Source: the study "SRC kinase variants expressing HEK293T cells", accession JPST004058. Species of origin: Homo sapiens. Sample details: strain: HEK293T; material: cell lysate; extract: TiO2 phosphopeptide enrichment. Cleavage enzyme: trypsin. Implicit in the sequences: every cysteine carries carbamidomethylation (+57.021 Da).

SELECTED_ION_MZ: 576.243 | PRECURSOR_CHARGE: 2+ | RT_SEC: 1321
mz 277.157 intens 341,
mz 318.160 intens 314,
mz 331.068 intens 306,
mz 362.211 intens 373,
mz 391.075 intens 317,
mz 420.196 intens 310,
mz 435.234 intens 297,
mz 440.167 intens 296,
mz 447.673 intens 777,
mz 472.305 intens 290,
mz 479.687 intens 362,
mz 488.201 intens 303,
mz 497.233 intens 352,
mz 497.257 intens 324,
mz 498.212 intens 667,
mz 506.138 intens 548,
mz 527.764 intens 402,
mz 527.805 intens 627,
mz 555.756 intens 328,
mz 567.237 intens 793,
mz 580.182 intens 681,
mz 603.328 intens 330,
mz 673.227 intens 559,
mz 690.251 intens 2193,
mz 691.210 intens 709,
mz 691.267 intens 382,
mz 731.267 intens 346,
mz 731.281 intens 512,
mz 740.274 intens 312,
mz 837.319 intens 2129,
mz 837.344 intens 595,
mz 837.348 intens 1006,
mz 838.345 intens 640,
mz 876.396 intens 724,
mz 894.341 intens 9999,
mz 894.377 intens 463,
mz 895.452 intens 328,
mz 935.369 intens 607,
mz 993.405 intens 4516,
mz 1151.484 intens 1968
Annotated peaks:
y7²⁺	447.67
y8-H2O²⁺	488.20
prec-H2O²⁺	567.24
y5-NH3	673.23
y5	690.25
y6	837.32
y7	894.34
y8	993.41
prec	1151.48
Top hit: SAVGFDY(ph)QGK - very likely, 90%
Mods: phosphorylation on Y7; Chemical formula: C48H71N12O19P; Monoisotopic mass: 1150.4696 Da; Matched intensity: 62%; Bond coverage: 4 of 9; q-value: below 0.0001; Protein: Src substrate cortactin (CTTN, Q14247); Protein positions: 172-181; Species: Homo sapiens; Precursor neutral mass: 1150.471 Da